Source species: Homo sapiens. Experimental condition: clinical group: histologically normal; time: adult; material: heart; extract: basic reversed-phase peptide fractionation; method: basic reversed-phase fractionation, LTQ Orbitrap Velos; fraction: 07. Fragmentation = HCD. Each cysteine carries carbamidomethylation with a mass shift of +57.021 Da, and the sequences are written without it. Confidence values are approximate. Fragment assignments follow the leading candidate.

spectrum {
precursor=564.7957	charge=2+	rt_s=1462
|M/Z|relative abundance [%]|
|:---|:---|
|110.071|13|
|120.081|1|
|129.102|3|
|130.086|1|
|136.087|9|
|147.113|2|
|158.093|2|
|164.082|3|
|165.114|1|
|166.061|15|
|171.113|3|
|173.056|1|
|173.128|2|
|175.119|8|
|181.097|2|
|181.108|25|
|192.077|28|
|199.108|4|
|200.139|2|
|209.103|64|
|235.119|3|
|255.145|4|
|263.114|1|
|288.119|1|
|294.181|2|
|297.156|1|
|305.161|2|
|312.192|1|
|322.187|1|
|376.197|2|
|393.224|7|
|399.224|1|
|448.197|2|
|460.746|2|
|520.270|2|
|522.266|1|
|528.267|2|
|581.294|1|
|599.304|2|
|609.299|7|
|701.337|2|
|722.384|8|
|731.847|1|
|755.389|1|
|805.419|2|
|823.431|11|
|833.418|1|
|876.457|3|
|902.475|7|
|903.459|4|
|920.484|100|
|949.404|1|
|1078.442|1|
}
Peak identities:
| m/z | ion |
|---|---|
| 175.119 | y1 |
| 322.187 | y2 |
| 393.224 | y3 |
| 522.266 | y4 |
| 609.299 | y5 |
| 722.384 | y6 |
| 823.431 | y7 |
| 920.484 | y8 |
| 460.746 | y8++ |
| 209.103 | b2 |
| 158.093 | y1-NH3 |
| 305.161 | y2-NH3 |
| 376.197 | y3-NH3 |
| 805.419 | y7-H2O |
| 902.475 | y8-H2O |
| 903.459 | y8-NH3 |
| 520.270 | y9-H2O++ |
| 181.108 | a2 |
| 171.113 | internal-PT-CO |
| 181.097 | internal-PT-H2O |
| 199.108 | internal-PT |
| 235.119 | internal-HP |
| 288.119 | internal-SEA |
| 294.181 | internal-PTL-H2O |
| 312.192 | internal-PTL |
| 399.224 | internal-PTLS |
| 528.267 | internal-PTLSE |
| 599.304 | internal-PTLSEA |
| 110.071 | immonium H |
| 120.081 | immonium F |
ID: AHPTLSEAFR (very high, 99%)
Formula: C50H77N15O15 | Matched intensity: 77% | Bond coverage: 8 of 9 | Protein: Dihydrolipoyl dehydrogenase, mitochondrial (DLD, P09622) | Position in protein: 486-495 | Species: Homo sapiens | Precursor neutral mass: 1127.577 Da | Order taken from the database: A1-H2